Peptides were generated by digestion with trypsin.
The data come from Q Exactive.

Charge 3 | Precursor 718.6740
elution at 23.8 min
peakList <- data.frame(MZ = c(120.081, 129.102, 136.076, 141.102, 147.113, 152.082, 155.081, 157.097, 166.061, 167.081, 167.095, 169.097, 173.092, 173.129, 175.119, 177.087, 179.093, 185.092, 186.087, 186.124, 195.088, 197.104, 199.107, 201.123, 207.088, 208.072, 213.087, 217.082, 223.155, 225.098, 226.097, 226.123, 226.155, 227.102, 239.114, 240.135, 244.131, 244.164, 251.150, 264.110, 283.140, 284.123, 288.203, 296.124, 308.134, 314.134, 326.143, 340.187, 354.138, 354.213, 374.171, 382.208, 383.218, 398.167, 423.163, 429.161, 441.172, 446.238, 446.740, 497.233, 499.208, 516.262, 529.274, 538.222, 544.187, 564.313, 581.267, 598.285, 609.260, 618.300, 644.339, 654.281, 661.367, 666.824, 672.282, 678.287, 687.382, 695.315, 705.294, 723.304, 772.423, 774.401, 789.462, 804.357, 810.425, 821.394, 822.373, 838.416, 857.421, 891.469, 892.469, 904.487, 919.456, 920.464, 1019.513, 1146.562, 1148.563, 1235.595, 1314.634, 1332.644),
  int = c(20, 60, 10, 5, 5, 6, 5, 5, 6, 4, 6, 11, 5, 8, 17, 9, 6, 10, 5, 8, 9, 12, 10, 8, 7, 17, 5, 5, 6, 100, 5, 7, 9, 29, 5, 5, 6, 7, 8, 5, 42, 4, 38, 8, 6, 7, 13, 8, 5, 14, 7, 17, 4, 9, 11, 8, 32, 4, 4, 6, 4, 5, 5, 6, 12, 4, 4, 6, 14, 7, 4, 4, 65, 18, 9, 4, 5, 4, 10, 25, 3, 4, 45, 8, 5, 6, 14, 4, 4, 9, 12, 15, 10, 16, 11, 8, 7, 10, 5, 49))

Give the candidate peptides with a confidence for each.
SHTDPANVPSEDDKPFEIR (99%)

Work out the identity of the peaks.
120.081 imm F, 141.102 internal PA-CO, 157.097 internal PS-CO, 167.081 internal PS-H2O, 169.097 internal PA, 175.119 y1, 185.092 internal PS, 186.087 internal AN, 197.104 a2, 207.088 b2-H2O, 213.087 internal DP, 217.082 internal TD, 225.098 b2, 226.155 internal KP, 239.114 internal HT, 244.131 internal DK, 283.140 internal PAN, 284.123 internal DPA, 288.203 y2, 296.124 internal TDP-H2O, 308.134 b3-H2O, 314.134 internal TDP, 326.143 b3, 354.138 internal HTD, 374.171 internal PFE, 382.208 internal PANV, 398.167 internal DPAN, 423.163 b4-H2O, 429.161 internal PSED, 441.172 b4, 538.222 b5, 544.187 internal PSEDD, 564.313 y4, 581.267 a6, 609.260 b6, 618.300 y10++, 644.339 y5-NH3, 661.367 y5, 666.824 y11++, 672.282 internal PSEDDK, 705.294 b7-H2O, 723.304 b7, 789.462 y6, 804.357 b8-H2O, 822.373 b8, 857.421 y15++, 904.487 y7, 1019.513 y8, 1148.563 y9, 1235.595 y10, 1314.634 y11-H2O, 1332.644 y11

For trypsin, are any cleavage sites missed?
No missed cleavages.